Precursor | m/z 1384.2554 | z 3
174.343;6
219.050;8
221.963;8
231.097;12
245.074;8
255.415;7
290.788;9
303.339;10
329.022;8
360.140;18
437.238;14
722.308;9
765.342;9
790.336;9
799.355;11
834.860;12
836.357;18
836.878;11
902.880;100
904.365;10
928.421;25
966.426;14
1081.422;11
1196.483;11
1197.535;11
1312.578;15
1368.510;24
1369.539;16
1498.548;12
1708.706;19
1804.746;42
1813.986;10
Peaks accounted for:
231.097	internal-TE
245.074	internal-DE
360.140	internal-TEE
437.238	internal-PPLE
902.880	y16++
928.421	b9
966.426	y8
1196.483	y10
1312.578	b13
1368.510	y12
1804.746	y16
Possible identities:
#1 LGLGIDEDDPTADDTSAAVTEEMPPLEGDDDTSRMEEVD | 0.60
Observed mass: 4149.744 Da

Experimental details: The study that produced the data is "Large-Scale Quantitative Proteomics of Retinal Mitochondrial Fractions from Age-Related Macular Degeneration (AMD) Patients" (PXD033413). The sample was taken from Homo sapiens. Experimental condition: material: retinal pigment epithelium, organelle-enriched fraction; clinical group: early AMD (Minnesota Grading System stage 2). Proteins were cut into peptides with trypsin. Mass spectrometer used: Orbitrap Fusion Lumos.